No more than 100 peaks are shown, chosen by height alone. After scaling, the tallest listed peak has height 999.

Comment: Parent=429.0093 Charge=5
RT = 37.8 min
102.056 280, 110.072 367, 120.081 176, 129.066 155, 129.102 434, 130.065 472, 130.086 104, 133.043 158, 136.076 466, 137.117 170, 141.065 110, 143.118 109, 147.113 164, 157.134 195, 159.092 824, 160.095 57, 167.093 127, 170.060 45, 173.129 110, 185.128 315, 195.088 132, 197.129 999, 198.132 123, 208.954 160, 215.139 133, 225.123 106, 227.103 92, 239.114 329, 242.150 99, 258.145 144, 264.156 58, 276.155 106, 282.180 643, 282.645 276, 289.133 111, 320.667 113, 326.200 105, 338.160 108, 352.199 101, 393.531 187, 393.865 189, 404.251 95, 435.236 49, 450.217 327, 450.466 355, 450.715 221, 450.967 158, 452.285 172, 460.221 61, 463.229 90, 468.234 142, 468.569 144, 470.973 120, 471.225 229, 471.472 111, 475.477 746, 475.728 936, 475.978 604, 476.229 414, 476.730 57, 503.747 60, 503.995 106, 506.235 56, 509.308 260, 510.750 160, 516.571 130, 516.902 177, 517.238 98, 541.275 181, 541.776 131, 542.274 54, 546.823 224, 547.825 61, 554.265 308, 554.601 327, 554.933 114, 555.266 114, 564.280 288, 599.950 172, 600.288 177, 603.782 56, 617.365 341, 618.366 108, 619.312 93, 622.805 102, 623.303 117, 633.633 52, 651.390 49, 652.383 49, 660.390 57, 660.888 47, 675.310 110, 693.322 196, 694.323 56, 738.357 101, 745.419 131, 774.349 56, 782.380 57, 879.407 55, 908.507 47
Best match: ELTHIYRGEYWEC[Carbamidomethyl]KEK
Conf.: very high, 99%
Calculated monoisotopic mass: 2140.0048 Da; Error: +2.5 ppm; Explained intensity: 37%; Bond coverage: 10 of 15; Protein match: Oxysterol-binding protein 1 (OSBP, P22059); Position in protein: 782-797; Neutral mass: 2140.010 Da
Fragment annotation:
147.11  y1+
276.16  y2+
404.25  y3+
564.28  y4+
282.65  y4++
693.32  y5+
879.41  y6+
774.35  y11++
516.57  y11+++
554.27  y12+++
599.95  y13+++
633.63  y14+++
129.10  y1-H2O+
130.09  y1-NH3+
258.15  y2-H2O+
675.31  y5-H2O+
338.16  y5-H2O++
225.12  b2-H2O+
463.23  b4-H2O+
541.28  b9-H2O++
622.81  b10-H2O++
623.30  b10-NH3++
102.06  a1+
215.14  a2+
352.20  internal-LTH
506.24  internal-YRGE
110.07  Imm-H
133.04  Imm-C(cam)
136.08  Imm-Y
159.09  Imm-W
160.10  Imm-W iso1
516.90  y11+++ iso1
517.24  y11+++ iso2
541.78  b9-H2O++ iso1
542.27  b9-H2O++ iso2
554.60  y12+++ iso1
554.93  y12+++ iso2
555.27  y12+++ iso3
600.29  y13+++ iso1
694.32  y5+ iso1

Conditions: The material is from Homo sapiens. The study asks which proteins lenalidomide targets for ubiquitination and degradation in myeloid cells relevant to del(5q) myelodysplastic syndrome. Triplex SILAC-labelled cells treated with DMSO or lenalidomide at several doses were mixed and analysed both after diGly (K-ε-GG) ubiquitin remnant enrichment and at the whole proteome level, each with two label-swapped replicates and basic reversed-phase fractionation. Conditions of this sample: extract: whole proteome; method: triplex SILAC (light/medium/heavy), basic reversed-phase fractionation, Q Exactive; silac mix: light DMSO, medium lenalidomide 1 uM, heavy lenalidomide 10 uM; fraction: 05. Enzymatic digestion was performed using trypsin. Ion dissociation was performed by HCD.